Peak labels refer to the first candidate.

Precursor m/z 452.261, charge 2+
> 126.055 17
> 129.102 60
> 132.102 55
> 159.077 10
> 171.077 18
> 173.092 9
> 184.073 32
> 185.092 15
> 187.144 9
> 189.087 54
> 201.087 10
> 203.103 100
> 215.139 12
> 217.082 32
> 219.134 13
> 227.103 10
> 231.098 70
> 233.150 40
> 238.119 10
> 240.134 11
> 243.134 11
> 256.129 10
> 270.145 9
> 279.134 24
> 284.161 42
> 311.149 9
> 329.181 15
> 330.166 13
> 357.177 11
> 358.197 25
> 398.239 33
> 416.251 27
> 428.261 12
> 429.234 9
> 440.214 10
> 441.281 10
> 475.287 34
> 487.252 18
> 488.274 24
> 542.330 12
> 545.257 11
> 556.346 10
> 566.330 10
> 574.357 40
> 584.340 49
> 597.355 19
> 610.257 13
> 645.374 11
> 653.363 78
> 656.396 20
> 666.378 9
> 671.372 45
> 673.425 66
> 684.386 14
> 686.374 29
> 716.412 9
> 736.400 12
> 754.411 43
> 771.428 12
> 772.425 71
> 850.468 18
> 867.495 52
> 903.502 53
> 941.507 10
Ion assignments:
132.102: y1
203.103: a2
215.139: y2-H2O
231.098: b2
233.150: y2
329.181: y3-H2O
330.166: b3
429.234: b4
441.281: int VVKN
475.287: y4
556.346: y5-H2O
574.357: y5
653.363: b6-H2O
656.396: y6-NH3
671.372: b6
673.425: y6
754.411: b7-H2O
772.425: b7
Best candidate: TEVVKNTL
Est. probability: 99%
Other candidates: n/a
Modified residues: none; Formula: C39H70N10O14; Calculated monoisotopic mass: 902.5073 Da; Backbone bonds with an ion: 5 of 7; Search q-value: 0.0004; Order not shown by the fragments: T1-E2, K5-N6

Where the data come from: The material is from Homo sapiens. Recorded for this sample: material: primary tumor tissue (large intestine); clinical group: colorectal adenocarcinoma; extract: HLA class I peptides (W6/32 immunoprecipitation). Digestion: none; peptides measured without protease treatment. The data come from Orbitrap Ascend.